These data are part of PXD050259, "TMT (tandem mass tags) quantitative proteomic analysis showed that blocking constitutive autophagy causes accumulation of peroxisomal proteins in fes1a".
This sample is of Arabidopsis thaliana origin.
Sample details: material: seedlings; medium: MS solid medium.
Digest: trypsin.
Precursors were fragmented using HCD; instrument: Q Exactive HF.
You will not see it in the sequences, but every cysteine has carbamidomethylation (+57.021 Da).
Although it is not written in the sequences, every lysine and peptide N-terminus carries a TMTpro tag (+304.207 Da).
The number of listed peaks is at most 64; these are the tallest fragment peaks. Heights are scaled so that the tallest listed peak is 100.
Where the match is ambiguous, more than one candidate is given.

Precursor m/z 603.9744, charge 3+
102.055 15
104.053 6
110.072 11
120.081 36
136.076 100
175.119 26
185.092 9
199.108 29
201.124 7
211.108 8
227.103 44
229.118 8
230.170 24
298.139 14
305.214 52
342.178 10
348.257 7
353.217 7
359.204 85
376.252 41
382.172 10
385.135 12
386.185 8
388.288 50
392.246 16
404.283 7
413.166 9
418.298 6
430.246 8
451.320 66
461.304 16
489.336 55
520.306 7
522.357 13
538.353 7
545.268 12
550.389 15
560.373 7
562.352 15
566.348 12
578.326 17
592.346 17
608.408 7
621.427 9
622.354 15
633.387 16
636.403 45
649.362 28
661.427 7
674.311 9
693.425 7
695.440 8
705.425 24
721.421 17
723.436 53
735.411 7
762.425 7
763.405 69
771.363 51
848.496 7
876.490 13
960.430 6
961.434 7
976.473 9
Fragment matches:
175.12 → y1 +R
359.20 → y3 +PS
545.27 → y5 +AD
674.31 → y6 +E
771.36 → y7 +P
386.19 → y7 2+
392.25 → b1 +S
578.33 → b2 +W
649.36 → b3 +A
763.41 → b4 +N
876.49 → b5 +L
342.18 → y3-NH3
735.41 → a4
848.50 → a5
298.14 → PEA internal
413.17 → PEAD internal
102.06 → immonium E
136.08 → immonium Y
305.21 → whole tag
Candidate: SWANLYPEADPSR (prob. 0.99)
Precursor mass error: -0.2 ppm
Share of listed intensity explained: 41%
Bond coverage: 10 of 12
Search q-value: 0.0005
Residues whose order the peaks leave open: A9-D10, P11-S12